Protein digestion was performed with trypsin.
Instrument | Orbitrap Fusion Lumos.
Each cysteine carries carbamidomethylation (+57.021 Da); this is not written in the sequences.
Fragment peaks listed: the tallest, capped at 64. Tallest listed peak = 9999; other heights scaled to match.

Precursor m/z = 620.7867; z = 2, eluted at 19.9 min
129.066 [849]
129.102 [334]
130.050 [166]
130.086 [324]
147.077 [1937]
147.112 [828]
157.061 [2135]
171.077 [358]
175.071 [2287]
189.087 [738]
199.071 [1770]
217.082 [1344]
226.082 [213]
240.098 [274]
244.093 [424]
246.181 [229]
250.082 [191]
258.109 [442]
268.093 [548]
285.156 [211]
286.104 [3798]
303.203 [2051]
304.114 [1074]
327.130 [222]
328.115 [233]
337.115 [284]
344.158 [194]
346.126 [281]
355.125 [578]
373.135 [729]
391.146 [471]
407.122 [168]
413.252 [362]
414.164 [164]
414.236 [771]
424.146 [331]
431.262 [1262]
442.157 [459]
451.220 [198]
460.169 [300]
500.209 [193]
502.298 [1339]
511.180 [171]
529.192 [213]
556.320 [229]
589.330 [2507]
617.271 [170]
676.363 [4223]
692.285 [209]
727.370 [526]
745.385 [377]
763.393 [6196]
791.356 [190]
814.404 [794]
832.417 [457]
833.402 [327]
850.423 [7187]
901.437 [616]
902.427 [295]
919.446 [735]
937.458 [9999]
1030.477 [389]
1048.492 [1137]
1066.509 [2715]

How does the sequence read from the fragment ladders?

With m/z 620.7867 and charge 2+, the precursor has a neutral mass of 1239.559 Da.

Reading from the C-terminal end, the y series starts at water plus a proton (19.018):
y1 147.112: +128.094 = K
y2 246.181: +99.069 = V
y3 303.203: +57.022 = G
y4 431.262: +128.059 = Q
y5 502.298: +71.036 = A
y6 589.330: +87.032 = S
y7 676.363: +87.033 = S
y8 763.393: +87.030 = S
y9 850.423: +87.030 = S
y10 937.458: +87.035 = S
y11 1066.509: +129.051 = E
Between the last y ion and the whole peptide (MH+): 174.06 = a mass that would fit S + S

In the b series, reading runs from the N-terminus and begins at a proton (1.007):
b2 175.071: +174.064 = a mass that would fit S + S
b3 304.114: +129.043 = E
b4 391.146: +87.032 = S

Together the steps give [174.064 Da]ESSSSSAQGVK, with each open stretch written as its mass.

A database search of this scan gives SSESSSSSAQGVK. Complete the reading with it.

174.064 = SS (calculated 174.064)
The whole peptide comes to 1239.558 Da, against 1239.559 measured.

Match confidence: near certain
Annotation: 147.112 (y1) | 246.181 (y2) | 303.203 (y3) | 431.262 (y4) | 502.298 (y5) | 589.330 (y6) | 676.363 (y7) | 763.393 (y8) | 850.423 (y9) | 937.458 (y10) | 1066.509 (y11) | 175.071 (b2) | 304.114 (b3) | 391.146 (b4) | 129.102 (y1-H2O) | 130.086 (y1-NH3) | 413.252 (y4-H2O) | 414.236 (y4-NH3) | 745.385 (y8-H2O) | 832.417 (y9-H2O) | 833.402 (y9-NH3) | 919.446 (y10-H2O) | 1048.492 (y11-H2O) | 157.061 (b2-H2O) | 286.104 (b3-H2O) | 373.135 (b4-H2O) | 460.169 (b5-H2O) | 147.077 (a2) | 189.087 (int SE-CO) | 199.071 (int SE-H2O) | 217.082 (int SE) | 285.156 (int QGV) | 344.158 (int SAQG)